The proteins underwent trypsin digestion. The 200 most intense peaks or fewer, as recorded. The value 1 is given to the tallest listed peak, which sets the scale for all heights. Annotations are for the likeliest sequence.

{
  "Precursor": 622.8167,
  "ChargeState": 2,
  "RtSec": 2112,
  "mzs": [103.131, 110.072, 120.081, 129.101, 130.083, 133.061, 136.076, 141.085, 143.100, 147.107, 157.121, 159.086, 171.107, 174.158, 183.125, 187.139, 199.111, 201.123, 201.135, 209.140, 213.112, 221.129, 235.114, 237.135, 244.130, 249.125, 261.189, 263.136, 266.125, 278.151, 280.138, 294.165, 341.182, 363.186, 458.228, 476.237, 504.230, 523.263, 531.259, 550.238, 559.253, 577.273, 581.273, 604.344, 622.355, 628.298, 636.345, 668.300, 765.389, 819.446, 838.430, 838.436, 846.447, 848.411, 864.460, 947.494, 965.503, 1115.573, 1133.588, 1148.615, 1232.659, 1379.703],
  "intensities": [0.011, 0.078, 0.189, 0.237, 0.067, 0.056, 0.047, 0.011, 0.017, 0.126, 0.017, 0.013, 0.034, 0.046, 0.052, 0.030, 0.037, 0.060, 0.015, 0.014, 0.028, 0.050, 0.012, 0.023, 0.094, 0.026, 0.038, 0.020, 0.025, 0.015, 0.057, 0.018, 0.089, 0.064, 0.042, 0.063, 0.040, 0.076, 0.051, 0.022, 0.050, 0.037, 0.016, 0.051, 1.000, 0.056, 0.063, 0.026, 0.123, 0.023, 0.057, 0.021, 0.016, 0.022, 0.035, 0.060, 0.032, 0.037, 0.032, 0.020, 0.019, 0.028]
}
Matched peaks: immonium F 120.081 | b7 765.389 | immonium H 110.072 | b5 523.263 | b6 636.345 | b9-H2O 947.494 | y1 133.061 | b8 864.460 | b9 965.503 | b2 237.135 | b8-H2O 846.447 | a2 209.140
Proposed sequence: HVTNALEVTFN, probability 99%
Modified residues: none
Formula: C55H85N15O18
Error: -0.7 ppm
Share of listed intensity explained: 20%
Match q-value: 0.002
Neutral mass: 1243.619 Da
Cleavage: one end was not made by the enzyme
Order not fixed by the main ion series: H1-V2, T3-A5